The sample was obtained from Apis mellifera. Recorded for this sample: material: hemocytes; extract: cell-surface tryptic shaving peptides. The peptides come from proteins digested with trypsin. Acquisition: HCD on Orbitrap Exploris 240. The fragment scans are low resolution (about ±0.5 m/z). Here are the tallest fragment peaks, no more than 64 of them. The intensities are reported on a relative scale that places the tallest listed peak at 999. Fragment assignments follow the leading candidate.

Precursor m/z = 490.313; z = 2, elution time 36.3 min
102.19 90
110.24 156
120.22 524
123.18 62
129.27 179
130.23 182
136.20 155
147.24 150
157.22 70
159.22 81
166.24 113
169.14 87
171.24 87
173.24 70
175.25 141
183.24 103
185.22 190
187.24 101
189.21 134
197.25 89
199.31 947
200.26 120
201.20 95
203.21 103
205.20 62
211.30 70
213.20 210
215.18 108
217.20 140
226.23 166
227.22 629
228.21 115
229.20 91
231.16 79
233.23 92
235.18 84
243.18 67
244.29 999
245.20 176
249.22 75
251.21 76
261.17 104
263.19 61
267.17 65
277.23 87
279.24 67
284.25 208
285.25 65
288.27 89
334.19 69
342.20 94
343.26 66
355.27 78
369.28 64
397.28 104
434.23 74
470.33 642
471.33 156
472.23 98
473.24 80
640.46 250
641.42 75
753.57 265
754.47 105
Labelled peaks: {"y1-H2O": 129.27, "y1": 147.24, "a2": 199.31, "y2-H2O": 226.23, "b2": 227.22, "y2": 244.29, "y3-H2O": 355.27, "b4": 397.28, "y4": 470.33, "y4 isotope": 471.33, "y6": 640.46, "y6 isotope": 641.42, "y7": 753.57, "y7 isotope": 754.47}
Peptide call: LLLGIPEPK
ID confidence: 99%
Also possible: none
PTMs: none
Molecular formula: C47H82N10O12
Calculated monoisotopic mass: 978.6114 Da
Matched intensity: 46%
Cleavages seen: 6 of 8
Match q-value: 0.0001
Source protein: GPI transamidase component PIG-S isoform X1 (LOC413664, A0A7M7MM16)
Location: 387-395
Species: Apis mellifera
Precursor neutral mass: 978.611 Da